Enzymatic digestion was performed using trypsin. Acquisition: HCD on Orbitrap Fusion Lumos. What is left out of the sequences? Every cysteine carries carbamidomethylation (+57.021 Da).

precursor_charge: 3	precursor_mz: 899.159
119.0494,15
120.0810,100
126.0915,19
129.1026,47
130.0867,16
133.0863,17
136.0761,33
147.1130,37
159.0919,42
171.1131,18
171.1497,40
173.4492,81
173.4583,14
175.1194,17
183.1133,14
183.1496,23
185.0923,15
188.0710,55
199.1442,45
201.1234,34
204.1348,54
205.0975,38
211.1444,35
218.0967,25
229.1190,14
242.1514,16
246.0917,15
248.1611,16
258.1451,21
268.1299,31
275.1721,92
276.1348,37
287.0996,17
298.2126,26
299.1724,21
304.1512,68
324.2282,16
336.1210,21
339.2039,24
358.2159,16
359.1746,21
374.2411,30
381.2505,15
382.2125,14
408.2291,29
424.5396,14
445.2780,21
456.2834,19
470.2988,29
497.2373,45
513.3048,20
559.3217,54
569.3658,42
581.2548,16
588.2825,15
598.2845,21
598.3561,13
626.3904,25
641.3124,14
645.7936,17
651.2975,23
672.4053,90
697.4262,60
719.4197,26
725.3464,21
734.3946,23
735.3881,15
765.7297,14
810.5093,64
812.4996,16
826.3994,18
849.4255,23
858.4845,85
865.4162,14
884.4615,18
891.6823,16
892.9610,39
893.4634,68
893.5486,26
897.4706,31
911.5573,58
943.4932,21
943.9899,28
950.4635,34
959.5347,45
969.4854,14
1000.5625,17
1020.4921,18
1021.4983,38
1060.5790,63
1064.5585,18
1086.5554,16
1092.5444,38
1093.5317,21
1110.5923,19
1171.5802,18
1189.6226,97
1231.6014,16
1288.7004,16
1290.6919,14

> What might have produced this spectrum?
VVVTGLGAITPIGNDVETTWLNAVAGK
Est. probability: 0.99

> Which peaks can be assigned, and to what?
y1-H2O at 129.1026; y1-NH3 at 130.0867; y1 at 147.1130; imm. W at 159.0919; int(GL) at 171.1131; a2 at 171.1497; int(VT-H2O) at 183.1133; int(PI-CO) at 183.1496; b2 at 199.1442; int(VT) at 201.1234; y2 at 204.1348; int(PI) at 211.1444; int(VE) at 229.1190; int(LGA) at 242.1514; y3-NH3 at 258.1451; y3 at 275.1721; int(GND) at 287.0996; b3 at 298.2126; int(LNA) at 299.1724; y4 at 374.2411; b4-H2O at 381.2505; int(PIGN) at 382.2125; y5 at 445.2780; b5 at 456.2834; int(PIGND) at 497.2373; y6 at 559.3217; b6 at 569.3658; b7 at 626.3904; y7 at 672.4053; b8 at 697.4262; b9 at 810.5093; y8 at 858.4845; y17^2+ at 892.9610; y17^2+ isotope at 893.4634; b10-H2O at 893.5486; b10 at 911.5573; y18^2+ at 943.4932; y18^2+ isotope at 943.9899; y9 at 959.5347; y10 at 1060.5790; y11 at 1189.6226; y12 at 1288.7004

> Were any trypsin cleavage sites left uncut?
None present.